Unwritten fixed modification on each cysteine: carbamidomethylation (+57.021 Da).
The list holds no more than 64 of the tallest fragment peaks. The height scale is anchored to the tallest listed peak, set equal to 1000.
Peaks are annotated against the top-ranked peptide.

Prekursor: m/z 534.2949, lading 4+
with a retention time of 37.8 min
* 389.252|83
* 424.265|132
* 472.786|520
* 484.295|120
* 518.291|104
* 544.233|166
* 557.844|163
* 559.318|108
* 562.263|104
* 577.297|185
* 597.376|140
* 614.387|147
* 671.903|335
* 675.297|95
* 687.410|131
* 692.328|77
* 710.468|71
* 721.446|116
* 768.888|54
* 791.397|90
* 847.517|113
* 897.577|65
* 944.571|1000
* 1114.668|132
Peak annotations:
- 484.295: y4
- 597.376: y5 +I
- 710.468: y6 +I
- 847.517: y7 +H
- 424.265: y7++
- 944.571: y8 +P
- 472.786: y8++
- 1114.668: y10 +GL
- 557.844: y10++
- 614.387: y11++ +L
- 671.903: y12++ +D
- 721.446: y13++ +V
- 562.263: b6
- 675.297: b7-H2O
Suggested sequence: GTFGAQMVDLGLPHIIHSLK
Conf.: 90%
Molecular formula: C97H156N26O26S; Error: +4.7 ppm; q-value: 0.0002; Neutral mass: 2133.150 Da; Order taken from the database: G1-Q6, G11-L12, H17-K20

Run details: Species: Arabidopsis thaliana. Sample conditions: material: rosette leaf, StrepTactin affinity eluate. The proteins were cleaved with trypsin. These spectra were measured on Q Exactive.